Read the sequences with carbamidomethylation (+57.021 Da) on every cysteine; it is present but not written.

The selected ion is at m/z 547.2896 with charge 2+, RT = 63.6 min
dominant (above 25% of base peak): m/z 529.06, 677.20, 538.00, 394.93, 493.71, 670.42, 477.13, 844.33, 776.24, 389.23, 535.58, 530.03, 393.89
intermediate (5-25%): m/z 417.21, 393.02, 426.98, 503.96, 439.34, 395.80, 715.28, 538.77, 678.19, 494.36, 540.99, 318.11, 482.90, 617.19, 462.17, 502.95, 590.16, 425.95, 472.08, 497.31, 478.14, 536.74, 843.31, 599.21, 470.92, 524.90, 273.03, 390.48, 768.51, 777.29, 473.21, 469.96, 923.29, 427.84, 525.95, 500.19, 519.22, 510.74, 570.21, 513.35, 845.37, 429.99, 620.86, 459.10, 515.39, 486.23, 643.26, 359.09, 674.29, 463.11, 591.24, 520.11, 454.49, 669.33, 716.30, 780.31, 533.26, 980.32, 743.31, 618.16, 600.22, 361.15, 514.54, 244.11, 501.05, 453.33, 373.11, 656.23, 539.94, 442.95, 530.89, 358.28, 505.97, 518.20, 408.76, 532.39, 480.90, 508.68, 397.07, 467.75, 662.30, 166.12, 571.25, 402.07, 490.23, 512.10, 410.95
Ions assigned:
y4	477.13
y5 +L	590.16
y6 +S	677.20
y7 +V	776.24
y8 +F	923.29
y8++	462.17
y9 +G	980.32
b3 +IGF	318.11
b4 +V	417.21
b6 +SL	617.19
b7 +G	674.29
y3-H2O	402.07
y4-H2O	459.10
b5-H2O	486.23
b6-H2O	599.21
b7-H2O	656.23
p-H2O++	538.00
y4 isotope	478.14
y5 isotope	591.24
b6 isotope	618.16
y6 isotope	678.19
y7 isotope	777.29
First choice: IGFVSLGCP[Oxidation]K
Estimated confidence: medium
Measured neutral mass: 1092.565 Da

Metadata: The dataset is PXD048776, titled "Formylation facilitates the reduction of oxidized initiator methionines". Species: Escherichia coli. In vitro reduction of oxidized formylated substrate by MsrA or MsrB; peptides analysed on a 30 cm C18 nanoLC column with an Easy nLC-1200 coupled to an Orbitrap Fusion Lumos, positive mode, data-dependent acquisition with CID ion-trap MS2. Conditions of this sample: method: C18 nanoLC, Orbitrap Fusion Lumos, positive mode, DDA CID. Protease: trypsin. Fragmented by CID. MS2 resolution: low (0.5 m/z tolerance).